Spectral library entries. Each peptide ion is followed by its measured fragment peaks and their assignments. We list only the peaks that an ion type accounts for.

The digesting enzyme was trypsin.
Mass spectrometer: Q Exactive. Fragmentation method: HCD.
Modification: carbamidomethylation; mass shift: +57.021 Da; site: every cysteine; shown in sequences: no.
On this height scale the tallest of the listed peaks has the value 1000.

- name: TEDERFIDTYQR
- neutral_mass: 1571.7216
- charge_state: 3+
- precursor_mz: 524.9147
|| m/z || Height || assignment ||
|| 120.081 || 717 || imm. F ||
|| 136.076 || 964 || imm. Y ||
|| 158.092 || 178 || y_1-17 ||
|| 175.119 || 875 || y_1 ||
|| 203.103 || 982 || a_2 ||
|| 231.097 || 179 || b_2 ||
|| 286.149 || 298 || y_2-17 ||
|| 303.176 || 173 || y_2 ||
|| 448.214 || 184 || y_10(3+) ||
|| 567.290 || 814 || y_4 ||
|| 605.309 || 273 || y_9-18(2+) ||
|| 614.309 || 1000 || y_9(2+) ||
|| 631.269 || 160 || b_5 ||
|| 671.824 || 798 || y_10(2+) ||
|| 682.314 || 522 || y_5 ||
|| 736.348 || 184 || y_11(2+) ||
|| 795.401 || 210 || y_6 ||
|| 942.462 || 224 || y_7 ||
//
Confidence in the match: very high, 99%

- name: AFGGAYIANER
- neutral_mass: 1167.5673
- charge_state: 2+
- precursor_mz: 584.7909
|| m/z || Height || assignment ||
|| 84.045 || 77 || imm. E-18 ||
|| 86.097 || 496 || imm. L/I ||
|| 120.081 || 1000 || imm. F ||
|| 136.076 || 298 || imm. Y ||
|| 175.119 || 297 || y_1 ||
|| 191.117 || 344 || a_2 ||
|| 219.113 || 117 || b_2 ||
|| 489.241 || 152 || y_4 ||
|| 602.326 || 142 || y_5 ||
|| 765.387 || 161 || y_6 ||
|| 950.468 || 313 || y_9 ||
//
Confidence in the match: very high, 99%

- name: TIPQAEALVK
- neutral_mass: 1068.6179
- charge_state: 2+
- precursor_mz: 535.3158
|| m/z || Height || assignment ||
|| 74.061 || 132 || a_1 ||
|| 84.045 || 132 || imm. E-18 ||
|| 84.081 || 226 || imm. K-17 ||
|| 86.097 || 665 || imm. L/I ||
|| 101.071 || 202 || imm. Q ||
|| 129.102 || 365 || y_1-18 ||
|| 130.086 || 203 || y_1-17 ||
|| 147.113 || 290 || y_1 ||
|| 187.144 || 1000 || a_2 ||
|| 215.139 || 81 || b_2 ||
|| 246.181 || 80 || y_2 ||
|| 297.155 || 113 || internal PQA ||
|| 426.196 || 129 || internal PQAE ||
|| 428.251 || 279 || y_8(2+) ||
|| 430.301 || 77 || y_4 ||
|| 497.234 || 130 || internal PQAEA ||
|| 610.318 || 178 || internal PQAEAL ||
|| 630.383 || 211 || y_6 ||
|| 741.420 || 105 || y_7-17 ||
|| 758.439 || 141 || y_7 ||
|| 855.493 || 205 || y_8 ||
//
Confidence in the match: very high, 99%

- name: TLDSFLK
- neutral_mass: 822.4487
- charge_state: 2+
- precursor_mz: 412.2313
|| m/z || Height || assignment ||
|| 74.061 || 304 || a_1 ||
|| 84.081 || 237 || imm. K-17 ||
|| 86.097 || 941 || imm. L/I ||
|| 88.040 || 102 || imm. D ||
|| 120.081 || 696 || imm. F ||
|| 129.102 || 239 || y_1-18 ||
|| 130.086 || 113 || y_1-17 ||
|| 147.113 || 201 || y_1 ||
|| 187.144 || 1000 || a_2 ||
|| 215.139 || 80 || b_2 ||
|| 235.106 || 41 || internal SF ||
|| 260.195 || 158 || y_2 ||
|| 296.650 || 53 || y_5-17(2+) ||
|| 332.124 || 223 || internal DSF-18 ||
|| 350.134 || 124 || internal DSF ||
|| 407.263 || 48 || y_3 ||
|| 494.298 || 105 || y_4 ||
|| 609.327 || 244 || y_5 ||
//
Confidence in the match: very high, 98%

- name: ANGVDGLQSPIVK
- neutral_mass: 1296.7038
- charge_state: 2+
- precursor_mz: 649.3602
|| m/z || Height || assignment ||
|| 101.072 || 156 || imm. Q ||
|| 129.102 || 1000 || y_1-18 ||
|| 130.086 || 334 || y_1-17 ||
|| 147.113 || 562 || y_1 ||
|| 157.097 || 163 || internal GV ||
|| 158.092 || 179 || a_2 ||
|| 169.060 || 222 || b_2-17 ||
|| 183.149 || 138 || internal PI-28 ||
|| 185.165 || 406 || internal IV-28 ||
|| 186.087 || 674 || b_2 ||
|| 211.144 || 230 || internal PI ||
|| 213.160 || 165 || internal IV ||
|| 225.098 || 258 || b_3-18 ||
|| 243.109 || 831 || b_3 ||
|| 246.181 || 392 || y_2 ||
|| 310.213 || 169 || internal PIV ||
|| 456.317 || 830 || y_4 ||
|| 543.350 || 392 || y_5 ||
|| 654.380 || 141 || y_6-17 ||
|| 671.405 || 213 || y_6 ||
|| 784.493 || 158 || y_7 ||
|| 841.516 || 344 || y_8 ||
|| 956.542 || 807 || y_9 ||
//
Confidence in the match: very high, 99%